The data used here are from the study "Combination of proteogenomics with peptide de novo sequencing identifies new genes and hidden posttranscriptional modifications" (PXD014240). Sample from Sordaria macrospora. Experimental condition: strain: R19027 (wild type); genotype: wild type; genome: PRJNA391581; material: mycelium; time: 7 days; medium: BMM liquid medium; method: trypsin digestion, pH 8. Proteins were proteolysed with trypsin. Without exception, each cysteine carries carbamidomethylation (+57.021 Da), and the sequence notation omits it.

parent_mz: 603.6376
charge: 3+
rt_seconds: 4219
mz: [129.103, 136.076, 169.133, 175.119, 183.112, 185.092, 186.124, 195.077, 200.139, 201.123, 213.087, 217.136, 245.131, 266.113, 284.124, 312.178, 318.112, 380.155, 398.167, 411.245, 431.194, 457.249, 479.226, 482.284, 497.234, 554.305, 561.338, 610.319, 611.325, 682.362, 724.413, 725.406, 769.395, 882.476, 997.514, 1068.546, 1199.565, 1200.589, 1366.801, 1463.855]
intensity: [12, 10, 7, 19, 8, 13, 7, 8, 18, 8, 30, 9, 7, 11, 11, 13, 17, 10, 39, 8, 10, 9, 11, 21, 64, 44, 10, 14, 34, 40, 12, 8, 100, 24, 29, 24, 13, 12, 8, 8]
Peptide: [Delta:H(2)C(2)]-EGANVLMADISAEAVHR (confidence 90%)
Bonds covered: 15 of 16; Protein's organism: Sordaria macrospora; Neutral mass: 1807.891 Da; Stretches of unproven order: E1-G2
Explained peaks: 175.119 y1; 312.178 y2; 411.245 y3; 482.284 y4; 611.325 y5; 682.362 y6; 769.395 y7; 882.476 y8; 997.514 y9; 1068.546 y10; 213.087 b2; 284.124 b3; 398.167 b4; 497.234 b5; 610.319 b6; 195.077 b2-H2O; 266.113 b3-H2O; 380.155 b4-H2O; 479.226 b5-H2O; 185.092 a2; 183.112 int IS-H2O; 201.123 int IS; 217.136 int LM-CO; 245.131 int LM; 318.112 int MAD; 431.194 int LMAD